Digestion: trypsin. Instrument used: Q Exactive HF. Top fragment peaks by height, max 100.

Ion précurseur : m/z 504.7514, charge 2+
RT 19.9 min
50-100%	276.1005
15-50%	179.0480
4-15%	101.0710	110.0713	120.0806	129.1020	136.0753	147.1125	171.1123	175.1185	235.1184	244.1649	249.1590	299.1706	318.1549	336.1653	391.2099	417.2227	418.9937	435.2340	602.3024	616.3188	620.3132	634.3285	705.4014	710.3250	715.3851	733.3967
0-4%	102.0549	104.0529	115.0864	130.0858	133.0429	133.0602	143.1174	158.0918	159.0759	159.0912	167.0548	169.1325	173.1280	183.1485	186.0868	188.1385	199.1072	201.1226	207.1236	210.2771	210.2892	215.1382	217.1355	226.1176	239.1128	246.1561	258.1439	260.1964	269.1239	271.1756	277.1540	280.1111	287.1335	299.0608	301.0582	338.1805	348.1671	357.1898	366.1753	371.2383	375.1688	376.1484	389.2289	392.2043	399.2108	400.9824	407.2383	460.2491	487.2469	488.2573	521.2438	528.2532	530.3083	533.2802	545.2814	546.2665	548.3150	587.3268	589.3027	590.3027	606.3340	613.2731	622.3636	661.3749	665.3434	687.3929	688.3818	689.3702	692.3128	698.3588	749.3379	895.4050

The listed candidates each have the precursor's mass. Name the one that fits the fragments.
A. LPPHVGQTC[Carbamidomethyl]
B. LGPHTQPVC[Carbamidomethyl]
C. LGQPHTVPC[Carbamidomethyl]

Option C, LGQPHTVPC[Carbamidomethyl].

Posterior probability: 99%
Identified fragments:
101.0710,imm. Q
110.0713,imm. H
133.0429,imm. C(cam)
143.1174,a2
158.0918,GQ-CO internal
171.1123,b2
173.1280,TV-CO internal
179.0480,y1
186.0868,GQ internal
201.1226,TV internal
207.1236,PH-CO internal
226.1176,QP internal
235.1184,PH internal
239.1128,HT internal
271.1756,a3
276.1005,y2
299.1706,b3
318.1549,PHT-H2O internal
336.1653,PHT internal
338.1805,HTV internal
375.1688,y3
435.2340,PHTV internal
533.2802,b5
606.3340,a6
613.2731,y5
616.3188,b6-H2O
634.3285,b6
692.3128,y6-H2O
705.4014,a7
710.3250,y6
715.3851,b7-H2O
733.3967,b7
895.4050,y8